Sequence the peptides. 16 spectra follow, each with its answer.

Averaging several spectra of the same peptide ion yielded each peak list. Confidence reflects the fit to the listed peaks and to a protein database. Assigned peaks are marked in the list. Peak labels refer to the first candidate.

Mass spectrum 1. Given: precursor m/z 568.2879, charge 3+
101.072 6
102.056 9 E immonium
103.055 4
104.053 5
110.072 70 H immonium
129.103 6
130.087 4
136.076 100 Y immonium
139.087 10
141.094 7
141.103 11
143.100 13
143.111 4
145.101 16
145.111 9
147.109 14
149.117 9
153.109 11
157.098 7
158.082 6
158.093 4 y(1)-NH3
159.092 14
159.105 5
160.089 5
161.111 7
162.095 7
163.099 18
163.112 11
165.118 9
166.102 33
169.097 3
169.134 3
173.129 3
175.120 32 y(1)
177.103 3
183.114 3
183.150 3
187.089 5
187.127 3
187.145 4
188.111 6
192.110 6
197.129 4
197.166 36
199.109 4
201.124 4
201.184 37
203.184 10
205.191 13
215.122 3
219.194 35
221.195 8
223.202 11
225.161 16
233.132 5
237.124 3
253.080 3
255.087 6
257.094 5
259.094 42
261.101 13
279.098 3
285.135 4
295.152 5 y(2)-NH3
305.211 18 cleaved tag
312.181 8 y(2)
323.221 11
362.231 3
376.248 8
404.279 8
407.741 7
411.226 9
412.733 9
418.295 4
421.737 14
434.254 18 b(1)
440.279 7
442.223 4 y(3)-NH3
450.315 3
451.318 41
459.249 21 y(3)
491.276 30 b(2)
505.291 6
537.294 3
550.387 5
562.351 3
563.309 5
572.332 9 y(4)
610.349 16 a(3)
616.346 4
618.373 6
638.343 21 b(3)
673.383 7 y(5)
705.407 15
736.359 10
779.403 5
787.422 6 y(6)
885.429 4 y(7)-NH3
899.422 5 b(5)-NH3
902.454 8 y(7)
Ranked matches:
1) [iTRAQ8plex]-EGFYN[Deamidated]NTIFHR, 95%
2) [iTRAQ8plex]-EGFYNN[Deamidated]TIFHR, 5%
Modified residues: an iTRAQ 8-plex tag on the N-terminus and deamidation on N5; Elemental formula: C71[13C]7H111N20[15N]O22; Calculated mass: 1701.8418 Da

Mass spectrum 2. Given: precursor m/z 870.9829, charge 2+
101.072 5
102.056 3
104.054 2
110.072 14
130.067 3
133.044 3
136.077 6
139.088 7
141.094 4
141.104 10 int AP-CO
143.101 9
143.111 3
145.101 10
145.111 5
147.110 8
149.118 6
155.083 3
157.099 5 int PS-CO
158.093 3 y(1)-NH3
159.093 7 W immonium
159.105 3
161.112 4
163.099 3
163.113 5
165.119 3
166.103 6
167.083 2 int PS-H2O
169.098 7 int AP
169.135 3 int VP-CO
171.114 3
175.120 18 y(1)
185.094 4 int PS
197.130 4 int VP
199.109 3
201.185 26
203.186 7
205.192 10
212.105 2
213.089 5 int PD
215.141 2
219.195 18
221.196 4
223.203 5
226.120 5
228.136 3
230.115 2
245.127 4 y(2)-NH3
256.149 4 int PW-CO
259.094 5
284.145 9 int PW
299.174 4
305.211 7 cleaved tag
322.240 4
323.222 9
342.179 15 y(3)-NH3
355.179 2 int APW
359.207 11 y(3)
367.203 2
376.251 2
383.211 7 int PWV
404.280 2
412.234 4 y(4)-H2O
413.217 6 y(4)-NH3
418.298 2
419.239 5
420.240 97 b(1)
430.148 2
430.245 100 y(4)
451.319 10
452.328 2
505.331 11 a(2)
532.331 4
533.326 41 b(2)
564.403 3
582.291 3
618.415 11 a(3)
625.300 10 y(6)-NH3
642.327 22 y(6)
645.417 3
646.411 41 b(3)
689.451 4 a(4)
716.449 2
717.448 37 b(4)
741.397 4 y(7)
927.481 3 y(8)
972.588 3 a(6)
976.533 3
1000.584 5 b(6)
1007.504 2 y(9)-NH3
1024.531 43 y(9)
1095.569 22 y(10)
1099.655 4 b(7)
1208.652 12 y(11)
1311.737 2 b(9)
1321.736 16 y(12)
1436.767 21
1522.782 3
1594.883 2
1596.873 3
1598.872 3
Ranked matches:
1) [iTRAQ8plex]-DLLAPWVPDAPSR, 99%
Modified residues: an iTRAQ 8-plex tag on the N-terminus; Elemental formula: C73[13C]7H125N20[15N]O22; Calculated mass: 1739.9513 Da

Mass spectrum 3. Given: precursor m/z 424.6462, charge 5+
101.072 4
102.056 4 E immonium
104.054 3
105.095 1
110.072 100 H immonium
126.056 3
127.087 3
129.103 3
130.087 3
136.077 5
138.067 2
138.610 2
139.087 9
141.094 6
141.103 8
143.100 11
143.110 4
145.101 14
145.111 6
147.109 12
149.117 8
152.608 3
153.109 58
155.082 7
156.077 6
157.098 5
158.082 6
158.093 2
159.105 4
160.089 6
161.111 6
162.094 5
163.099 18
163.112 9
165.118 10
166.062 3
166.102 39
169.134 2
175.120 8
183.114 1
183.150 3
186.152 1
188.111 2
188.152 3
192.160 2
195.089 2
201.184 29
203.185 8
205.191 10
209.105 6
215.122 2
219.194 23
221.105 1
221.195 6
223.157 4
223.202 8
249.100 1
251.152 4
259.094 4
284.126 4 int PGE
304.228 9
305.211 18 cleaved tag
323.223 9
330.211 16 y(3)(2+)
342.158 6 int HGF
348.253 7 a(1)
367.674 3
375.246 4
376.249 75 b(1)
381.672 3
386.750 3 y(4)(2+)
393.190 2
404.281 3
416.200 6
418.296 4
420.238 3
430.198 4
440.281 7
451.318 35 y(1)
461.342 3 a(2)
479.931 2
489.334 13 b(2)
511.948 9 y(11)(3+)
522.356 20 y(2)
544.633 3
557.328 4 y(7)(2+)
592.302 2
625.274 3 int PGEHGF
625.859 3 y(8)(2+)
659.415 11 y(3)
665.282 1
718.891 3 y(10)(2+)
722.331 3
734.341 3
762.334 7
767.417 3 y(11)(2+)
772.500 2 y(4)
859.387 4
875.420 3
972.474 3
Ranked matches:
1) [iTRAQ8plex]-ALPPGEHGFHIHAK[iTRAQ8plex], 99%
Modified residues: an iTRAQ 8-plex tag on the N-terminus and an iTRAQ 8-plex tag on K14; Elemental formula: C84[13C]14H151N27[15N]2O23; Calculated mass: 2118.1948 Da

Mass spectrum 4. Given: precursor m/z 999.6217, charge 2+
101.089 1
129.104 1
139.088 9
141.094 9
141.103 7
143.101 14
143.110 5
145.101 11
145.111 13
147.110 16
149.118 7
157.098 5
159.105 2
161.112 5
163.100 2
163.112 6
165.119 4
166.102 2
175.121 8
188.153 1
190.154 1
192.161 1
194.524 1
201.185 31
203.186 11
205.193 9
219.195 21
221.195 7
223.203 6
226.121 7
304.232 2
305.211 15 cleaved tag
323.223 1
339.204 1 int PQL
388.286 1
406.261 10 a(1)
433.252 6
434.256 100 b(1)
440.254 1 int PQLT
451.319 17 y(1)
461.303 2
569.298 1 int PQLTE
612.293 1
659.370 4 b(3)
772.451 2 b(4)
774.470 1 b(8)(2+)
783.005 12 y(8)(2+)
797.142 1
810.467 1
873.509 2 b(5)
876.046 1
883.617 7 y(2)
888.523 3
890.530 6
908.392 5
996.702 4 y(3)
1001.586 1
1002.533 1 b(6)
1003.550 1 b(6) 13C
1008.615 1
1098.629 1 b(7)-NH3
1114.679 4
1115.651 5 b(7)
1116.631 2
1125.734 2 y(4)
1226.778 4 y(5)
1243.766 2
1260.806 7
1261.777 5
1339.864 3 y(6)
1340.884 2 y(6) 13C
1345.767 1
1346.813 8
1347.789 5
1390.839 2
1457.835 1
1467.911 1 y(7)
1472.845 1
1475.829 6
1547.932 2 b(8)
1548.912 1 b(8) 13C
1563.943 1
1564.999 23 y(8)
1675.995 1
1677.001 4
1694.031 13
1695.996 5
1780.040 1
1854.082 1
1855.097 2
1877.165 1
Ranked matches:
1) [iTRAQ8plex]-EPQLTELK[iTRAQ8plex]K[iTRAQ8plex], 99%
Modified residues: an iTRAQ 8-plex tag on the N-terminus, an iTRAQ 8-plex tag on K8 and an iTRAQ 8-plex tag on K9; Elemental formula: C69[13C]21H156N21[15N]3O25; Calculated mass: 1997.2289 Da

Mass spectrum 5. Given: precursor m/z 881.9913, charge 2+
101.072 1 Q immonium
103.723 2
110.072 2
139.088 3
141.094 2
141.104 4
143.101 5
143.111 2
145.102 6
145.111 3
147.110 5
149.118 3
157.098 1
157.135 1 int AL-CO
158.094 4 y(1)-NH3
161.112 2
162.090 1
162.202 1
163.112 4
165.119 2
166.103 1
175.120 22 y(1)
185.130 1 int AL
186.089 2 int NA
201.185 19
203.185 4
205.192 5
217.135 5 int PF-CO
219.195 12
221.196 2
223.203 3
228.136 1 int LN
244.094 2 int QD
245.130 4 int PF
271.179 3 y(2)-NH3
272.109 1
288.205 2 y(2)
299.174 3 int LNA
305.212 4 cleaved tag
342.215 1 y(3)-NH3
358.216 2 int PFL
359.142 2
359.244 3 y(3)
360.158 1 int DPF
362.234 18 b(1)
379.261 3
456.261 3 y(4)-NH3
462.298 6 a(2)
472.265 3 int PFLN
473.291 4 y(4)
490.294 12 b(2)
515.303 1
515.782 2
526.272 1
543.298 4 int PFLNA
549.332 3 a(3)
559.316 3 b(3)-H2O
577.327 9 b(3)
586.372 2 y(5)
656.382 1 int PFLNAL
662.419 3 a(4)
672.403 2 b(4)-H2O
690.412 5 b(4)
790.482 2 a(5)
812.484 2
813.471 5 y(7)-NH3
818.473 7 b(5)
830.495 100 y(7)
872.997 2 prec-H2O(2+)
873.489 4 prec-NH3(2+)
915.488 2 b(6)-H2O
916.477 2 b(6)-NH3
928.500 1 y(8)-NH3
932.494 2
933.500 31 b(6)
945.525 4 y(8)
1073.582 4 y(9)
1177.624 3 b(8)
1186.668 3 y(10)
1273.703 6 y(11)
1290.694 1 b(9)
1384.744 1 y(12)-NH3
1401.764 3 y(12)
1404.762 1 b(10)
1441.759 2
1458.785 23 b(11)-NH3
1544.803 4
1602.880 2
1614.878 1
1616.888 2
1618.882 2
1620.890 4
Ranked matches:
1) [iTRAQ8plex]-GQSLQDPFLNALR, 99%
Modified residues: an iTRAQ 8-plex tag on the N-terminus; Elemental formula: C71[13C]7H127N22[15N]O23; Calculated mass: 1761.9680 Da

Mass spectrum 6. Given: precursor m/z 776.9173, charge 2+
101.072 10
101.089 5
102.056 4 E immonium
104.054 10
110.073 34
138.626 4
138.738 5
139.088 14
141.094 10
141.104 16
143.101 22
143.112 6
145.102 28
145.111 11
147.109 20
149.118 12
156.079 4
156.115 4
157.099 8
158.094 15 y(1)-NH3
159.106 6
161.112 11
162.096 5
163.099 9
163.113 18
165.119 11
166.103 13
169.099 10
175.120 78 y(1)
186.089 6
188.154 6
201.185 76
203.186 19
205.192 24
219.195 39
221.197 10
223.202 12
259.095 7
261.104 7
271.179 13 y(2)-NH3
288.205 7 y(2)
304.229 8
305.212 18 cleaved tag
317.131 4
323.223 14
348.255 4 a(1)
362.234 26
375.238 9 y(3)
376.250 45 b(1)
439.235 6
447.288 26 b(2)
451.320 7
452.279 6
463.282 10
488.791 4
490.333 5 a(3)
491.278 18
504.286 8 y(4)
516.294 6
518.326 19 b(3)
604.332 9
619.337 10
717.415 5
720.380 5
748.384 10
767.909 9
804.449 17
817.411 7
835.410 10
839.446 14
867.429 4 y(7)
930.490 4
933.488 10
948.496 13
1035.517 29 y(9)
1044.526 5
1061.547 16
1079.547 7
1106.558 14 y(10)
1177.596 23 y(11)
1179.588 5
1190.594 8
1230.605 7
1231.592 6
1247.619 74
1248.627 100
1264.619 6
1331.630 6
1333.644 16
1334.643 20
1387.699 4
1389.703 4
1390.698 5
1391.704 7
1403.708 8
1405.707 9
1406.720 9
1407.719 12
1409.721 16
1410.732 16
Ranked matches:
1) [iTRAQ8plex]-AAAPAFSEESIR, 99%
Modified residues: an iTRAQ 8-plex tag on the N-terminus; Elemental formula: C61[13C]7H109N18[15N]O22; Calculated mass: 1551.8200 Da

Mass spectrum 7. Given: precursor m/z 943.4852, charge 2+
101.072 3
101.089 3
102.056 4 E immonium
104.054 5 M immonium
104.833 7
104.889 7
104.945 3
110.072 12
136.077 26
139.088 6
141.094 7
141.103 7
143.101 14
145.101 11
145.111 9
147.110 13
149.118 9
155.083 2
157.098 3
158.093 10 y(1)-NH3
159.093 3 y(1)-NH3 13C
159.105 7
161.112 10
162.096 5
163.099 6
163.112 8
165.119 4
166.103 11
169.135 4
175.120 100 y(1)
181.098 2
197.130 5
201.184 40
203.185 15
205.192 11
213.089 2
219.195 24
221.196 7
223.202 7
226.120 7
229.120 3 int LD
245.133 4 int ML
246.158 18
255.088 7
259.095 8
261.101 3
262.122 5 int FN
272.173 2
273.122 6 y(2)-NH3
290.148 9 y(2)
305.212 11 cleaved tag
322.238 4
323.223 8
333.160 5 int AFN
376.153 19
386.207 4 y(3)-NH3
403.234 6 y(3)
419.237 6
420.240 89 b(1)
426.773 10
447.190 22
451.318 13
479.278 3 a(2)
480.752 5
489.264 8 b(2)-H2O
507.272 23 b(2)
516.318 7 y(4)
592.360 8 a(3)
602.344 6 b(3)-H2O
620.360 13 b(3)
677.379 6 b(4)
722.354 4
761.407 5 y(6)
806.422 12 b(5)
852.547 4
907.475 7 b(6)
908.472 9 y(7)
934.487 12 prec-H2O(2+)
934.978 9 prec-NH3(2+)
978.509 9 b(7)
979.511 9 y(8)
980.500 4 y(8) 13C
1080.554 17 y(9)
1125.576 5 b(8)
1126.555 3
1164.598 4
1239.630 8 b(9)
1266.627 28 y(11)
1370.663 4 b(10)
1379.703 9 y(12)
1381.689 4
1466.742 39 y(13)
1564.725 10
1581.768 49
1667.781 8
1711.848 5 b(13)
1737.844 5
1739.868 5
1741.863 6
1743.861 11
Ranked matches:
1) [iTRAQ8plex]-DSLGETAFNMLLDR, 99%
Modified residues: an iTRAQ 8-plex tag on the N-terminus; Elemental formula: C74[13C]7H132N21[15N]O27S; Calculated mass: 1884.9558 Da

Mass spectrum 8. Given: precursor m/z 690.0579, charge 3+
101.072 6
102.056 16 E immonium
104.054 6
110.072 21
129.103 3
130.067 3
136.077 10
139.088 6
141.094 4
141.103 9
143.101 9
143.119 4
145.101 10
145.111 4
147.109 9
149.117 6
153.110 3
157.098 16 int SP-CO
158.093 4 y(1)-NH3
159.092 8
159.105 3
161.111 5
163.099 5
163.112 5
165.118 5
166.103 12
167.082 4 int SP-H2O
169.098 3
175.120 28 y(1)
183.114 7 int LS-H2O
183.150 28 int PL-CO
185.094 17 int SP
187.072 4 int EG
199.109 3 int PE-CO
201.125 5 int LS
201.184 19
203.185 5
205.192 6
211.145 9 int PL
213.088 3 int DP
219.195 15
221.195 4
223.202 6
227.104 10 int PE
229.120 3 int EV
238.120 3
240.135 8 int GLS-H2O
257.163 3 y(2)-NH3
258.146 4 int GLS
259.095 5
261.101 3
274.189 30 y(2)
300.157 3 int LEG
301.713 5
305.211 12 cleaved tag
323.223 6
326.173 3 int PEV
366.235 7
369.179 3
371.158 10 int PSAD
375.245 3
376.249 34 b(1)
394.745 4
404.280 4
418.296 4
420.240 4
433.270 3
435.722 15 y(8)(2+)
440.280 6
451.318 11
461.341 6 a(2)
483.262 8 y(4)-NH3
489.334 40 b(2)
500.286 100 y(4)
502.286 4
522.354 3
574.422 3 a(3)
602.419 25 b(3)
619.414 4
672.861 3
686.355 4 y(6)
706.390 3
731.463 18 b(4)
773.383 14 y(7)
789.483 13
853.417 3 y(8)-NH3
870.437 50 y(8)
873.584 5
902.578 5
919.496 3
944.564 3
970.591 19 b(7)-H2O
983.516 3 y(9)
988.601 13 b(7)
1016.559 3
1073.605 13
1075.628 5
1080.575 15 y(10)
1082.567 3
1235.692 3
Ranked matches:
1) [iTRAQ8plex]-ALLEGLSPLPSADPEVR, 99%
Modified residues: an iTRAQ 8-plex tag on the N-terminus; Elemental formula: C85[13C]7H154N23[15N]O29; Calculated mass: 2067.1519 Da

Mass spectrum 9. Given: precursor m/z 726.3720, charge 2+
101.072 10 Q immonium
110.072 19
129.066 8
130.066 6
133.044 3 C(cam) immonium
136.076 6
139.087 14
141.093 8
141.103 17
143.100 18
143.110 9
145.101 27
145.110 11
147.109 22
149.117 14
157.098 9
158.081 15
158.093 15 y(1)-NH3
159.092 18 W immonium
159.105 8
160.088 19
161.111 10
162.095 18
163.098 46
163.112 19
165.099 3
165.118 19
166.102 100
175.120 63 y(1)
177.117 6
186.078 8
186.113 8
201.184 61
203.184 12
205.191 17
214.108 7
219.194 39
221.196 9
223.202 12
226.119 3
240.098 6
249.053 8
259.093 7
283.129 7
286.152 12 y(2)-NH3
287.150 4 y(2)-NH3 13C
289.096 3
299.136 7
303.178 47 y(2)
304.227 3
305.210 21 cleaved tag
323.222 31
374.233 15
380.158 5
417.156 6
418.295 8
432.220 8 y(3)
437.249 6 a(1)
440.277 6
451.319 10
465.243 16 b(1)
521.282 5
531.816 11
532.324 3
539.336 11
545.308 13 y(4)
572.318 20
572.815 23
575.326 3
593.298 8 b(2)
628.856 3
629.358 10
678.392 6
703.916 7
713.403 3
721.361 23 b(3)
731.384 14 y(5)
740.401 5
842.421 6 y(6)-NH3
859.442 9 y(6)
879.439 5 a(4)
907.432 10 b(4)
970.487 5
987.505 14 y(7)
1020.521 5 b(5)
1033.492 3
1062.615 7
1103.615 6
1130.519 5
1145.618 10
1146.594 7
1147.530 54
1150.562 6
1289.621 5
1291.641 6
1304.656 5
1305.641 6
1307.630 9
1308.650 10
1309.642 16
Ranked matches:
1) [iTRAQ8plex]-C[Carbamidomethyl]QQWLEQR, 99%
Modified residues: an iTRAQ 8-plex tag on the N-terminus and carbamidomethylation on C1; Elemental formula: C55[13C]7H98N19[15N]O18S; Calculated mass: 1450.7294 Da

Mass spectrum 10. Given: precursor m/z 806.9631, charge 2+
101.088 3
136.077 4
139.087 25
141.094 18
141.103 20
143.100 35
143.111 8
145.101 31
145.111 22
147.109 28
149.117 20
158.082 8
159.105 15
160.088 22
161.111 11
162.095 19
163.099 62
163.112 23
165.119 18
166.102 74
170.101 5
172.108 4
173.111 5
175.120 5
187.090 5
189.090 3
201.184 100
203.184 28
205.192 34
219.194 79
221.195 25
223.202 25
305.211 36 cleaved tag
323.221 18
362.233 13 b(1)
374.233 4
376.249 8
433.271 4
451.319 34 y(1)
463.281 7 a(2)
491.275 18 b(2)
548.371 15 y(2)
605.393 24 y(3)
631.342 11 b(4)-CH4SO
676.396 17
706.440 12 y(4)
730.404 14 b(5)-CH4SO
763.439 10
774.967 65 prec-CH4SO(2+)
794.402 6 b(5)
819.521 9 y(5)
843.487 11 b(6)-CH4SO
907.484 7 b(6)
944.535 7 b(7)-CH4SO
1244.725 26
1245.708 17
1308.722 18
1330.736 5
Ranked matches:
1) [iTRAQ8plex]-GEGM[Oxidation]VLTGPK[iTRAQ8plex], 90%
Modified residues: an iTRAQ 8-plex tag on the N-terminus, oxidation on M4 and an iTRAQ 8-plex tag on K10; Elemental formula: C56[13C]14H121N17[15N]2O21S; Calculated mass: 1611.9116 Da

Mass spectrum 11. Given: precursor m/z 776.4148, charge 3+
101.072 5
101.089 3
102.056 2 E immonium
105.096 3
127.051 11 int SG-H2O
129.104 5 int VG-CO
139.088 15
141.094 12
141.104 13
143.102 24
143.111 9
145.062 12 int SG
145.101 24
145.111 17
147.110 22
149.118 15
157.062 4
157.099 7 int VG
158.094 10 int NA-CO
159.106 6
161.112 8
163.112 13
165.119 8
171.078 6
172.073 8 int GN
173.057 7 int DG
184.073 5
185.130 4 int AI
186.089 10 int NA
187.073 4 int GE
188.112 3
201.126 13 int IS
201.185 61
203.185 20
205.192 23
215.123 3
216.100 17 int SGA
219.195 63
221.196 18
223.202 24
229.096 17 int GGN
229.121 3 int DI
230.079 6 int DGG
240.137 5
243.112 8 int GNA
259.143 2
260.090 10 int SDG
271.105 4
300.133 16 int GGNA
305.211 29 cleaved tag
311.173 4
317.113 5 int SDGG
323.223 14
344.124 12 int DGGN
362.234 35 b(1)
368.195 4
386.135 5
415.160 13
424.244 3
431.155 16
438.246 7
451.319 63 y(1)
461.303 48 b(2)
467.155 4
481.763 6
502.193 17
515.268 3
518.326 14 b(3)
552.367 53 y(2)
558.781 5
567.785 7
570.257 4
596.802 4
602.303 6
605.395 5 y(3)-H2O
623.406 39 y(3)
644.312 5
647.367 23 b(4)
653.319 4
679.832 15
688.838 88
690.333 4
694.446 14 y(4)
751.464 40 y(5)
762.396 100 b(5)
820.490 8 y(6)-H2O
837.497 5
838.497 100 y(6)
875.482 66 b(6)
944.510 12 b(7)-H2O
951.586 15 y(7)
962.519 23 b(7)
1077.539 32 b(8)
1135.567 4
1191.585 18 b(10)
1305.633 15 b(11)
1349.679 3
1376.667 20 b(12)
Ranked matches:
1) [iTRAQ8plex]-GVGEDISDGGNAISGAATK[iTRAQ8plex], 99%
Modified residues: an iTRAQ 8-plex tag on the N-terminus and an iTRAQ 8-plex tag on K19; Elemental formula: C83[13C]14H163N27[15N]2O36; Calculated mass: 2326.2226 Da

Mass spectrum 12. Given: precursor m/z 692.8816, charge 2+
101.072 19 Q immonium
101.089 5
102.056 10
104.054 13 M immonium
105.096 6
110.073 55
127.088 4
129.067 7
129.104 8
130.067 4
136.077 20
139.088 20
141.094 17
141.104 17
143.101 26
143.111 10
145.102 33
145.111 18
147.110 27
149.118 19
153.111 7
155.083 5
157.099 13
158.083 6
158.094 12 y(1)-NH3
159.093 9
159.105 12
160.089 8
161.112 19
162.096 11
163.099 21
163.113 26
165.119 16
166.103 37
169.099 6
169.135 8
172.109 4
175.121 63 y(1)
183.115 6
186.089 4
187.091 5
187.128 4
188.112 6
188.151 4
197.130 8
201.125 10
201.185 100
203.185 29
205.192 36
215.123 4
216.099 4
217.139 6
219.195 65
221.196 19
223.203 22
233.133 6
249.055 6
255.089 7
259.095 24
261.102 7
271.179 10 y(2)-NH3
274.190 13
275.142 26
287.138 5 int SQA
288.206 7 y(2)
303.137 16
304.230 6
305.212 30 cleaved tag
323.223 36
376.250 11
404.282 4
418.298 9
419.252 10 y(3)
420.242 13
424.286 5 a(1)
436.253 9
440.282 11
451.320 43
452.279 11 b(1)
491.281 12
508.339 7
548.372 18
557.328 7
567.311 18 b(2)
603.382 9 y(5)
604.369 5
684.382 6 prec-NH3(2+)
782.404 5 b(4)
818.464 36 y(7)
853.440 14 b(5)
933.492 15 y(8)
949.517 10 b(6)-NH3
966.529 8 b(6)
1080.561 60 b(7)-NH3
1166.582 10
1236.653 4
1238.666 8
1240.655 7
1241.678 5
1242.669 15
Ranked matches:
1) [iTRAQ8plex]-FDSQALMLR, 99%
Modified residues: an iTRAQ 8-plex tag on the N-terminus; Elemental formula: C54[13C]7H101N16[15N]O17S; Calculated mass: 1383.7487 Da

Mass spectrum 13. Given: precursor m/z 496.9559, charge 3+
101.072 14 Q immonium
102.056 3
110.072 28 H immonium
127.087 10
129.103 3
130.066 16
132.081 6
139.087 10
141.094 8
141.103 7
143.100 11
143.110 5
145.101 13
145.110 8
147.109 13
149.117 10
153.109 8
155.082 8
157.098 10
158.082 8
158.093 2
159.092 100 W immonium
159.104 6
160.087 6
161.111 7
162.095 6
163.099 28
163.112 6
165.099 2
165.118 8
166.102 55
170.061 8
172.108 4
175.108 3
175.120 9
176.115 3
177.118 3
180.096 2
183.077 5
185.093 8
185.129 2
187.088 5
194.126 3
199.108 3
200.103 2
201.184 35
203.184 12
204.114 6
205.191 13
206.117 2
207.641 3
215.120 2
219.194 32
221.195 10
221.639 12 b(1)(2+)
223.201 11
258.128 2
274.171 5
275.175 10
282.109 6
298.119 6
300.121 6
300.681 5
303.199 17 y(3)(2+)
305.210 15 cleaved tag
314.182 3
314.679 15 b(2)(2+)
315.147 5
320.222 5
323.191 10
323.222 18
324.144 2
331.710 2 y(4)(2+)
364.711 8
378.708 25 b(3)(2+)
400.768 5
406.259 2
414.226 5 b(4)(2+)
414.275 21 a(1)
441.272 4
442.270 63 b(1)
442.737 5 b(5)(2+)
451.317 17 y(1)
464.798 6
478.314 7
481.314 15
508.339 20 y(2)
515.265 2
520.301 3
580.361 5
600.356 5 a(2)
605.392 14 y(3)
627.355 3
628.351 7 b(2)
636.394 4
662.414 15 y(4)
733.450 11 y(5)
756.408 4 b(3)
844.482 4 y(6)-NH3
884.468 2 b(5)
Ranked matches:
1) [iTRAQ8plex]-HWQAGPGK[iTRAQ8plex], 99%
Modified residues: an iTRAQ 8-plex tag on the N-terminus and an iTRAQ 8-plex tag on K8; Elemental formula: C54[13C]14H105N19[15N]2O16; Calculated mass: 1487.8459 Da

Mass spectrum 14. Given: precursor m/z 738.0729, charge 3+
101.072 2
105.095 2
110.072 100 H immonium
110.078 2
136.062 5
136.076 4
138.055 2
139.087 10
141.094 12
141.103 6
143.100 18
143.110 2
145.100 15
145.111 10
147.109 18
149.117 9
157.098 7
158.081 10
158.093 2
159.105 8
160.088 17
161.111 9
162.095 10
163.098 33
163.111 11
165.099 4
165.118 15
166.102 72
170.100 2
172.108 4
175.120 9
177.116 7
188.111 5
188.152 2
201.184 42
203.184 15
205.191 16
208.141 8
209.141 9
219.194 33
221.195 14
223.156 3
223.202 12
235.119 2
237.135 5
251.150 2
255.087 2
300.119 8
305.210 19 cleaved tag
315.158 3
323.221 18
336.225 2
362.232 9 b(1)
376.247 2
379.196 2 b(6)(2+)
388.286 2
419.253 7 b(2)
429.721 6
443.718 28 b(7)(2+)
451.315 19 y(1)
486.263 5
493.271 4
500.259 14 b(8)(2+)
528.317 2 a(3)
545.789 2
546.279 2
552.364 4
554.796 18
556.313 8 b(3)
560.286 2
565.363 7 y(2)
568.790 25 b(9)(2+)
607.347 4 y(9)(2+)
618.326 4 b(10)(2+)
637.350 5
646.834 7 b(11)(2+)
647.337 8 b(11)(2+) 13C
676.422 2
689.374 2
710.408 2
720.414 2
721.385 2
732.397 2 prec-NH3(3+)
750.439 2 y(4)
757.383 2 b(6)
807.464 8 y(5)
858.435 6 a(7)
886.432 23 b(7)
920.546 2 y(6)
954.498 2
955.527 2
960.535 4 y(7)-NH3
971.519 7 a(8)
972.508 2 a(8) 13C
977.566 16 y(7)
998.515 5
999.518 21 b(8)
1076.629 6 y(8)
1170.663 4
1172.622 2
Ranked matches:
1) [iTRAQ8plex]-GGHSGGEIHVGLGNANK[iTRAQ8plex], 99%
Modified residues: an iTRAQ 8-plex tag on the N-terminus and an iTRAQ 8-plex tag on K17; Elemental formula: C80[13C]14H154N30[15N]2O29; Calculated mass: 2211.1970 Da

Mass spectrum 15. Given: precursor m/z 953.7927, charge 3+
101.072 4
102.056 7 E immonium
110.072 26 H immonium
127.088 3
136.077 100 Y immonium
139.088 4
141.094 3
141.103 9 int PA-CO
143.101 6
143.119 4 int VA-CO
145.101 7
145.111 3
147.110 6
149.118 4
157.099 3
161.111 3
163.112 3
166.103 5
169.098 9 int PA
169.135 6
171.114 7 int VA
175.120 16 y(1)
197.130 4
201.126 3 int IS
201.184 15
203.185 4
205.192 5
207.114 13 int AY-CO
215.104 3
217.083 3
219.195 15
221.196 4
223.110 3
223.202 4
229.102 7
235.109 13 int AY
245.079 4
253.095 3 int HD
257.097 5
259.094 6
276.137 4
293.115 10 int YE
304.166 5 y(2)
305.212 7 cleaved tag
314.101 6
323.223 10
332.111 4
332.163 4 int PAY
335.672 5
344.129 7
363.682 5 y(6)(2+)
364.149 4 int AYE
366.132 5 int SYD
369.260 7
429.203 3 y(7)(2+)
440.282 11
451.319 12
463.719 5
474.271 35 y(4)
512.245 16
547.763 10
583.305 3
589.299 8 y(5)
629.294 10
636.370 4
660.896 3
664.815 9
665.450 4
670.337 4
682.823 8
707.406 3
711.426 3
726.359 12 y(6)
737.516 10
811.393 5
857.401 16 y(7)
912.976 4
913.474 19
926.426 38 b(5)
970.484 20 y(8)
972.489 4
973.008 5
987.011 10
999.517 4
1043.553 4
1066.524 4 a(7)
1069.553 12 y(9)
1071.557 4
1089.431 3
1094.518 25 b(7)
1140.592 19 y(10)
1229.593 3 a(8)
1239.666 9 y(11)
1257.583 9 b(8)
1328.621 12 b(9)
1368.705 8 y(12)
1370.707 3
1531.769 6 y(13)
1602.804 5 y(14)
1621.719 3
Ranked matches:
1) [iTRAQ8plex]-C[Pyro-carbamidomethyl]ISYDPAYAYEVAVIMHDGLER, 99%
Modified residues: an iTRAQ 8-plex tag on the N-terminus and cyclised carbamidomethylation on C1; Calculated mass: 2858.3562 Da

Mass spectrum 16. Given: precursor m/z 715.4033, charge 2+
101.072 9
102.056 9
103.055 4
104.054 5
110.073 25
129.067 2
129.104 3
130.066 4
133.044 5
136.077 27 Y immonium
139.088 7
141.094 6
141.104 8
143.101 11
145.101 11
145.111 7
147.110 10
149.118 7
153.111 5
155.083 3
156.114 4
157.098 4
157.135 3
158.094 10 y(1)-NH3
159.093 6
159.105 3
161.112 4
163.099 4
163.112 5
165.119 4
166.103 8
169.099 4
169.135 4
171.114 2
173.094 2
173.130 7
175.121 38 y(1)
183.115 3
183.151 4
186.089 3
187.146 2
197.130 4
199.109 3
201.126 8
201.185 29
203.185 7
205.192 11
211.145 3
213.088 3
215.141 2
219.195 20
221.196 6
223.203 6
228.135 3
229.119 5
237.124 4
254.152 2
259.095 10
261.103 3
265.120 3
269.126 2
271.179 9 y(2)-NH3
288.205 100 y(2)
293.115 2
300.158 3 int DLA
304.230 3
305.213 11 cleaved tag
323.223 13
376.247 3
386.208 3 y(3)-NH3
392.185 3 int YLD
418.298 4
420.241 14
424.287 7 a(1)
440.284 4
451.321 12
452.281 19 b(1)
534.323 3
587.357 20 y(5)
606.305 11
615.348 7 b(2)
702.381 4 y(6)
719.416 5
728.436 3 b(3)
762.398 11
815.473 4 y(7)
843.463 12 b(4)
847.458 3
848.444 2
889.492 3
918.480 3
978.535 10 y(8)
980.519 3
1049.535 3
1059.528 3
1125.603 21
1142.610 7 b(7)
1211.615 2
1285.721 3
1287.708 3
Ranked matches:
1) [iTRAQ8plex]-FYLDLADLR, 99%
Modified residues: an iTRAQ 8-plex tag on the N-terminus; Elemental formula: C60[13C]7H104N15[15N]O18; Calculated mass: 1428.7920 Da

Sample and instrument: In terms of species, the sample is from Escherichia coli. Fragmentation: HCD.